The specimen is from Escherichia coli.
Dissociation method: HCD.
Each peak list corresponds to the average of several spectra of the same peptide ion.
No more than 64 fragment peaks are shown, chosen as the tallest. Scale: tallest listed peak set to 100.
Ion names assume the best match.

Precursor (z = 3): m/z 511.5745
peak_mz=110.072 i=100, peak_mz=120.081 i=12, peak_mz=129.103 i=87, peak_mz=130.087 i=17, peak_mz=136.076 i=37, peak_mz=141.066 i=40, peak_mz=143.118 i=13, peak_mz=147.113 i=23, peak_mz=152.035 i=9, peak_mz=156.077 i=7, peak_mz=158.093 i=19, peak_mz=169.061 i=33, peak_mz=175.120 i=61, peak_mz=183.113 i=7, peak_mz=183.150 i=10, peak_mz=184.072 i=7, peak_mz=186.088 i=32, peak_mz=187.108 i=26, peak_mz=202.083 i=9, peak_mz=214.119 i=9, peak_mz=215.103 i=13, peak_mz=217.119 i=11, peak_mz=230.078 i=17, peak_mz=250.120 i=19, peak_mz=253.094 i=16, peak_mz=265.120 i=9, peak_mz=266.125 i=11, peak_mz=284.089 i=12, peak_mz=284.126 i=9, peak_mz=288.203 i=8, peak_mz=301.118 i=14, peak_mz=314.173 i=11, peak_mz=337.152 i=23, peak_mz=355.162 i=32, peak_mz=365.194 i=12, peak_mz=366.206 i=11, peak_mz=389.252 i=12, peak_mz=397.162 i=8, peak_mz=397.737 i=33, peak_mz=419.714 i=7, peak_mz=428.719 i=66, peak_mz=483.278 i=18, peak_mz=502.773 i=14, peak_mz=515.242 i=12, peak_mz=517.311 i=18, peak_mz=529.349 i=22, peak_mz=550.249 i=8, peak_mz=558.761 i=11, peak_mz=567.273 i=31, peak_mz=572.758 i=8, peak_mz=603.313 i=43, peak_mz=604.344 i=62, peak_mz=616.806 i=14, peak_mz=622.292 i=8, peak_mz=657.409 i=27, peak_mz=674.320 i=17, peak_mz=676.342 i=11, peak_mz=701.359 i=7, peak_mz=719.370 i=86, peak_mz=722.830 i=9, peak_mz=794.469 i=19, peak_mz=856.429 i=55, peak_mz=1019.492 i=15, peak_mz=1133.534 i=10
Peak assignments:
- y1 +R, 175.12
- y2 +I, 288.20
- y3 +T, 389.25
- y5 +GA, 517.31
- y6 +S, 604.34
- y7 +D, 719.37
- y8 +H, 856.43
- y8++, 428.72
- y9 +Y, 1019.49
- y10 +N, 1133.53
- y10++, 567.27
- y11++ +V, 616.81
- y12++ +D, 674.32
- b2 +AN, 186.09
- b3 +D, 301.12
- y7-H2O, 701.36
- y8-H2O++, 419.71
- y10-NH3++, 558.76
- y13-NH3++, 722.83
- b2-NH3, 169.06
- b3-NH3, 284.09
- a2, 158.09
- internal DV-CO, 187.11
- internal ND-CO, 202.08
- internal VN, 214.12
- internal DV, 215.10
- internal ND, 230.08
- internal HD, 253.09
- imm(H), 110.07
- imm(Y), 136.08
Assignment: ANDVNYHDSGATIR - confident, 99%
Molecular formula: C63H97N21O24
Explained intensity: 58%
Bonds covered: 11 of 13